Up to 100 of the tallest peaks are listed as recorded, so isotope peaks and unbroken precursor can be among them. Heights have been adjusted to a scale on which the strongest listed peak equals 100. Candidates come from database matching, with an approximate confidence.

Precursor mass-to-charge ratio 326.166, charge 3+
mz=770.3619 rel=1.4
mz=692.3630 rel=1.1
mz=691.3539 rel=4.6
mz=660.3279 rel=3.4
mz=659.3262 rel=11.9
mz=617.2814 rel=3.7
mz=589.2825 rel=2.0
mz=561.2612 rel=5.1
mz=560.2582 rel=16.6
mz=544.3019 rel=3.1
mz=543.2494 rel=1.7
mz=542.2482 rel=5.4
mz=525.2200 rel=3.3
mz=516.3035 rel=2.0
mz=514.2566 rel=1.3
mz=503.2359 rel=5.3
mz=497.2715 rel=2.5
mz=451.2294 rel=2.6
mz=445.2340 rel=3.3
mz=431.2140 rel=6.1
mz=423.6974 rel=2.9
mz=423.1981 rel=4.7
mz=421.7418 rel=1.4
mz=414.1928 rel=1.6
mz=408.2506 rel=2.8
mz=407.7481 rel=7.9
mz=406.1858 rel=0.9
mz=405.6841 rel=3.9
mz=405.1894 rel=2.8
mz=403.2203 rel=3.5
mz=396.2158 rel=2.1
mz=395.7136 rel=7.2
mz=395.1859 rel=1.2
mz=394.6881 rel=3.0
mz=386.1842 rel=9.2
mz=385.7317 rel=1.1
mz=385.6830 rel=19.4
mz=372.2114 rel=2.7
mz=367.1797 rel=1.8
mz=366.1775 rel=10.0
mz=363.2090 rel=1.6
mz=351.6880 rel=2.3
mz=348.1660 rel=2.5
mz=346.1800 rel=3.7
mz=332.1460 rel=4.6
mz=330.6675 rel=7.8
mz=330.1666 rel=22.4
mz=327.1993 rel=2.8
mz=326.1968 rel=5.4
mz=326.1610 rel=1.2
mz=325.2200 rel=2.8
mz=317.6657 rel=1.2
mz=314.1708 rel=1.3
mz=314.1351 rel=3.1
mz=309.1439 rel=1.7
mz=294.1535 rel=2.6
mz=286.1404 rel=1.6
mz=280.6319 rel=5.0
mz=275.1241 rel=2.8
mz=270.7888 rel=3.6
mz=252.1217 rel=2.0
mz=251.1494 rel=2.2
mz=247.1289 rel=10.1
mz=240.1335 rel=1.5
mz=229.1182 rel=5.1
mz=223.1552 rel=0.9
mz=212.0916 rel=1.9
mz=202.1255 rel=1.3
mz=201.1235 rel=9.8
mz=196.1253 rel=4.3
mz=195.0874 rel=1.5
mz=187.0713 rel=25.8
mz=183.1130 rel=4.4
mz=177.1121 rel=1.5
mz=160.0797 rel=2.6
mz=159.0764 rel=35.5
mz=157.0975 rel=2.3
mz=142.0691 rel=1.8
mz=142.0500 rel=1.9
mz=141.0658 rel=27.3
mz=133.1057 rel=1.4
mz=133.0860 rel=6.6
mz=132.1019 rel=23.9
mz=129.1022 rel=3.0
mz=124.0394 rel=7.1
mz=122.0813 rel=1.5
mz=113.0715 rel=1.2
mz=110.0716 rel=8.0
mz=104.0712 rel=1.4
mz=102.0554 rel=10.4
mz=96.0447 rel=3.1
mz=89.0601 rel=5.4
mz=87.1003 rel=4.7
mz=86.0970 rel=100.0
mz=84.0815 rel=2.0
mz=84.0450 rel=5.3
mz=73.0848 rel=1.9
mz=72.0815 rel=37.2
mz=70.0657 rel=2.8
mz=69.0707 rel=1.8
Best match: GEVGHHIDL
Confidence in the match: secure, 99%
Mods: none
Elemental formula: C42H65N13O14
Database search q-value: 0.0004
Source protein: Cullin-associated NEDD8-dissociated protein 1 (CAND1, Q86VP6)
Residues: 843-851
Protein's organism: Homo sapiens
Precursor neutral mass: 975.476 Da
Stretches of unproven order: G1-E2
Identified fragments: Imm-V at 72.08, Imm-V isotope at 73.08, Imm-E-H2O at 84.05, Imm-L/I at 86.10, Imm-L/I isotope at 87.10, Imm-E at 102.06, Imm-H at 110.07, int. VG-CO at 129.10, y1+ at 132.10, y1+ isotope at 133.11, int. VG at 157.10, a2+ at 159.08, a2+ isotope at 160.08, b2+ at 187.07, int. GH at 195.09, int. HI-CO at 223.16, y2-H2O+ at 229.12, y4-H2O++ at 240.13, y2+ at 247.13, int. HI at 251.15, int. HH at 275.12, b3+ at 286.14, int. VGH at 294.15, b6++ at 309.14, y5++ at 317.67, int. GHH at 332.15, y6++ at 346.18, int. HID at 366.18, int. HID isotope at 367.18, y7++ at 395.71, y7++ isotope at 396.22, b8-H2O++ at 414.19, b8++ at 423.20, b8++ isotope at 423.70, int. VGHH at 431.21, int. GHHI at 445.23, y8-H2O++ at 451.23, y4+ at 497.27, int. HHID at 503.24, a6+ at 589.28, b6+ at 617.28, y6+ at 691.35, y6+ isotope at 692.36

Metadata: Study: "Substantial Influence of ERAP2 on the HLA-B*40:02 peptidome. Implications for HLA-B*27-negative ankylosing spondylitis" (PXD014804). Source species: Homo sapiens. The study asks how the aminopeptidase ERAP2 shapes the peptide repertoire presented by HLA-B*40:02, an MHC class I allele linked to ankylosing spondylitis. HLA-B*40:02-bound peptides from wild-type and CRISPR ERAP2-knockout C1R-B*40:02 transfectant cells were compared by label-free quantitative LC-MS/MS, with three independent preparations per cell line. Conditions of this sample: strain: HMy2.C1R transfected with HLA-B*40:02; material: B lymphoblastoid cells; extract: HLA class I-bound peptides (W6/32 immunoaffinity, acid elution). The peptides were measured without protease digestion. Instrument: Q Exactive; fragmentation: HCD.